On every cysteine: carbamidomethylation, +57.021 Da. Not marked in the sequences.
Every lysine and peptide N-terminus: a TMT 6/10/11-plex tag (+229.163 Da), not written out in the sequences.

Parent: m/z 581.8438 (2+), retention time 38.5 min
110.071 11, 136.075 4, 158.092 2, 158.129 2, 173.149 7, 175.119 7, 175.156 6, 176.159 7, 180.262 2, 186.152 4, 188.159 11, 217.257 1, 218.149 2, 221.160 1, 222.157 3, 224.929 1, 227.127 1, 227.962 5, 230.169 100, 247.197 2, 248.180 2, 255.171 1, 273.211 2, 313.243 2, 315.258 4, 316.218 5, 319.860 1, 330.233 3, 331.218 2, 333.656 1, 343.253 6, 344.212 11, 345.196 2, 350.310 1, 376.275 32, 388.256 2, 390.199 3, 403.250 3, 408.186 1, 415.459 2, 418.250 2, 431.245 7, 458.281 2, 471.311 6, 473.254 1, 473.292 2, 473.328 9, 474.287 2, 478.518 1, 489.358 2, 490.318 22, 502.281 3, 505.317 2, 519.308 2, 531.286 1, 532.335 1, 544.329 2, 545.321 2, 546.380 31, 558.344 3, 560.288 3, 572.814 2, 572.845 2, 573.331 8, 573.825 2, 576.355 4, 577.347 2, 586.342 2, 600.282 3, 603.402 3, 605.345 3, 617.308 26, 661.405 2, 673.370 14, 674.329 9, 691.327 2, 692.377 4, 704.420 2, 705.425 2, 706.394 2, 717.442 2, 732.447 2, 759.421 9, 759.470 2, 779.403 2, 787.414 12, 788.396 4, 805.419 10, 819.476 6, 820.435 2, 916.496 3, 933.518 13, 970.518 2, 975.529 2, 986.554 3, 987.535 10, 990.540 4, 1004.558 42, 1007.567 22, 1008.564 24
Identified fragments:
| m/z | ion |
|---|---|
| 376.28 | y1 |
| 489.36 | y2 |
| 546.38 | y3 |
| 661.41 | y4 |
| 732.45 | y5 |
| 819.48 | y6 |
| 344.21 | b1 |
| 431.25 | b2 |
| 502.28 | b3 |
| 617.31 | b4 |
| 674.33 | b5 |
| 787.41 | b6 |
| 600.28 | b4-NH3 |
| 316.22 | a1 |
| 403.25 | a2 |
| 474.29 | a3 |
| 759.42 | a6 |
| 572.85 | precursor-H2O^2+ |
| 573.33 | precursor-NH3^2+ |
| 230.17 | tag ion |
Peptide: NSADGIK
Match probability: 99%
PTMs: only the fixed ones
Elemental formula: C44[13C]8H89N11[15N]2O16
Monoisotopic mass: 1161.6759 Da
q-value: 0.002
Protein match: Succinate-semialdehyde dehydrogenase (Ssadh, Q9VBP6)
Protein positions: 266-272
Measured neutral mass: 1161.673 Da

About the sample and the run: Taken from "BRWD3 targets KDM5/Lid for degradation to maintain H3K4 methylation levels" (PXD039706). Organism of origin: Drosophila melanogaster. Experimental condition: material: embryos; time: 18-24 h after egg laying; extract: anti-HA immunoprecipitation; mixed conditions: BRWD3-HA IP and Oregon-R control IP, 3 replicates each. Proteolysis: trypsin. Tandem mass spectra were obtained on Orbitrap Fusion by means of HCD fragmentation.